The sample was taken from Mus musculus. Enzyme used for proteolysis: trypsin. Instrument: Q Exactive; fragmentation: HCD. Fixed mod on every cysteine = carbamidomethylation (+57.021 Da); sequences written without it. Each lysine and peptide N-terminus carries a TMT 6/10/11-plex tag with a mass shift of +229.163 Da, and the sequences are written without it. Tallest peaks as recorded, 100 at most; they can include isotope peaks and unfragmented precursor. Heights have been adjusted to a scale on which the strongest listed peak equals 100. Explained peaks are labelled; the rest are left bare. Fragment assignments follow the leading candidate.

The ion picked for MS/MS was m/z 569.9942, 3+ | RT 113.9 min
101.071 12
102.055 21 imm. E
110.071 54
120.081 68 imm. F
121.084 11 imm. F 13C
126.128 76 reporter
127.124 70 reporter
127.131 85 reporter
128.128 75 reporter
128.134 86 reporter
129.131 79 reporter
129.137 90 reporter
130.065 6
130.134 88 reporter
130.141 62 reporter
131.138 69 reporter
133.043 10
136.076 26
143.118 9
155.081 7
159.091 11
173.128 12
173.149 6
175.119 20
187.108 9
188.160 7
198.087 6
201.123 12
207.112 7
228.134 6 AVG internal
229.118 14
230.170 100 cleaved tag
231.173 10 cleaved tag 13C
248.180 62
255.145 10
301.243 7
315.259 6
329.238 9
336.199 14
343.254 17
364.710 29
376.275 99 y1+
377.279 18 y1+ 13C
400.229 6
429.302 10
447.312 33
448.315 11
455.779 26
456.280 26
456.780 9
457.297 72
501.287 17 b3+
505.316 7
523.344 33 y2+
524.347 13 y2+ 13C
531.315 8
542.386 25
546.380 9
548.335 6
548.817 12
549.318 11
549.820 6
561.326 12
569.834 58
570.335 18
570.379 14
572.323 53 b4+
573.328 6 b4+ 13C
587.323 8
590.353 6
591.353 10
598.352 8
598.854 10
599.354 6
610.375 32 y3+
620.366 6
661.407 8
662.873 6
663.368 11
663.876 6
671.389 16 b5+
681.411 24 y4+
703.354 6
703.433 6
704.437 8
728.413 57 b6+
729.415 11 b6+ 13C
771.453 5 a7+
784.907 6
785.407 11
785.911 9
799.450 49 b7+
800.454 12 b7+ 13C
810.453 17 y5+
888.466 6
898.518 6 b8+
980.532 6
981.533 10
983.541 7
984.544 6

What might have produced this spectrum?
EAAAVGAVEASFK
Assignment confidence: 99%